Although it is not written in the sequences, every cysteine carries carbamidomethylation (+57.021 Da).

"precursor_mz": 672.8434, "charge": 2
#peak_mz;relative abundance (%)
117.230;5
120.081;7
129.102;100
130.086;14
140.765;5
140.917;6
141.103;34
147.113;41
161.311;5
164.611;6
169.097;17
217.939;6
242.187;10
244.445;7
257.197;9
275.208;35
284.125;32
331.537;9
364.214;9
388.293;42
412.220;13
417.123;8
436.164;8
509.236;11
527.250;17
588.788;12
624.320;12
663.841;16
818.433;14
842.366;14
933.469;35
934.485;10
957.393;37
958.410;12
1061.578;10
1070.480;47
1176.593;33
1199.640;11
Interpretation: PADKDWEDIKK (confidence 0.99)
Modified residues: none | Calculated monoisotopic mass: 1343.6721 Da | Precursor mass error: +0.1 ppm | Share of listed intensity explained: 82% | Cleavages seen: 9 of 10 | Protein: Cyclin-dependent kinase 8 (CDK8, P49336) | Protein's organism: Homo sapiens | Stretches of unproven order: W6-E7
Fragment annotation:
mz,ion
129.102,y1-H2O+
130.086,y1-NH3+
141.103,a2+
147.113,y1+
169.097,b2+
242.187,IK internal
257.197,y2-H2O+
275.208,y2+
284.125,b3+
388.293,y3+
412.220,b4+
509.236,b5-H2O+
527.250,b5+
624.320,y10++
663.841,parent-H2O++
818.433,y6+
842.366,b7+
933.469,y7+
957.393,b8+
1061.578,y8+
1070.480,b9+
1176.593,y9+

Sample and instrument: The material is from Homo sapiens. The experiment used HCD for fragmentation.